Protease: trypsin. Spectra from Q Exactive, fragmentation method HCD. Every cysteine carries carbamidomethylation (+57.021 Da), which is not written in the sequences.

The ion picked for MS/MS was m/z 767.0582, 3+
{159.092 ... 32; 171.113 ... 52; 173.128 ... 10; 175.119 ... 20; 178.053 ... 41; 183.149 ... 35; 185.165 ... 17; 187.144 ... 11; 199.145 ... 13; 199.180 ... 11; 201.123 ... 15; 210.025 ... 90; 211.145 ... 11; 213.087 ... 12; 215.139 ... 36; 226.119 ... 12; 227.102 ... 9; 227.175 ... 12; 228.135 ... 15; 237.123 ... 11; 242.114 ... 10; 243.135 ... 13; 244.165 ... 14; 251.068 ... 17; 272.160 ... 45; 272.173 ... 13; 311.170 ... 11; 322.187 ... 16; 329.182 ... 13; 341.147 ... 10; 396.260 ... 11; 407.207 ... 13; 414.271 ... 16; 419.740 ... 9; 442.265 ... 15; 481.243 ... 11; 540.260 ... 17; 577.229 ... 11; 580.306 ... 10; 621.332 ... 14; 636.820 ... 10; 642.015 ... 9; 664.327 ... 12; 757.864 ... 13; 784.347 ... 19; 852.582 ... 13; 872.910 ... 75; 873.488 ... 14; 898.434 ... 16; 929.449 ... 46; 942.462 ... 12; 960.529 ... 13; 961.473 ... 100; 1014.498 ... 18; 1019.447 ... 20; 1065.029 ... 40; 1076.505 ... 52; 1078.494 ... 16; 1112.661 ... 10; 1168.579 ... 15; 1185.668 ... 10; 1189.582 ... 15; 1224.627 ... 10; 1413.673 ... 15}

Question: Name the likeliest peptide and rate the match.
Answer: GITGLITETSHLDPNEGIEFR
ID confidence: almost certain, 99%
Next best: none

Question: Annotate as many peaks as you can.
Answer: 171.113 b2; 175.119 y1; 187.144 int IT-CO; 199.180 int LI-CO; 213.087 int DP; 215.139 int IT; 226.119 y3^2+; 227.175 int LI; 243.135 int IE; 244.165 a3; 272.160 b3; 311.170 y5^2+; 322.187 y2; 329.182 b4; 341.147 int PNE; 414.271 a5; 442.265 b5; 481.243 y8^2+; 621.332 y5; 757.864 y13^2+; 872.910 y15^2+; 929.449 y16^2+; 961.473 y8; 1014.498 y18^2+; 1065.029 y19^2+; 1076.505 y9; 1189.582 y10; 1413.673 y12

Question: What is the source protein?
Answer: Citrate synthase (PLOB_00007253, A0ABN8QJX9), residues 82 to 102.

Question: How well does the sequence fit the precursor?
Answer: theoretical_mz=767.0570; error=+1.6 ppm.